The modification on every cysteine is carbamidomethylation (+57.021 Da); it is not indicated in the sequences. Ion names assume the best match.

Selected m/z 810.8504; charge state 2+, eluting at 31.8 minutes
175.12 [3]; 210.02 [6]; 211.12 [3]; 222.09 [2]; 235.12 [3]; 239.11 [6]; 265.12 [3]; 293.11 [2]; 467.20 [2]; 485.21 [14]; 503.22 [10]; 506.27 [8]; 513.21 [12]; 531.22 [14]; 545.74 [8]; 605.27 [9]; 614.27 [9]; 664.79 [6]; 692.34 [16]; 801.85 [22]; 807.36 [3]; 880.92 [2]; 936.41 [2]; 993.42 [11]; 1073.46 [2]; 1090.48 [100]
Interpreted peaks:
  175.12 y1
  211.12 TH-28 internal
  235.12 HP internal
  239.11 TH internal
  265.12 a2
  293.11 b2
  503.22 a4
  506.27 y4
  513.21 b4-18
  531.22 b4
  545.74 y10^2
  605.27 y11-18^2
  614.27 y11^2
  664.79 y12^2
  692.34 y6
  801.85 precursor-18^2
  807.36 y7
  936.41 y8
  993.42 y9
  1073.46 y10-17
  1090.48 y10
Assignment: EYTHPGEDGESPFR, very high, 99%
Molecular formula: C70H97N19O26; Calculated monoisotopic mass: 1619.6852 Da; Error: +0.6 ppm; Share of listed intensity explained: 91%; Backbone bonds with an ion: 9 of 13; Protein match: Uncharacterized protein (RAM_06590, A0A9R0U6S1); Position in protein: 333-346

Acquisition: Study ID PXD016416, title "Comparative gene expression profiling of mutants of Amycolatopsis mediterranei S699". Source organism: Amycolatopsis mediterranei S699. The sample: material: cells. Cleaved with trypsin. Analysis was carried out on Q Exactive.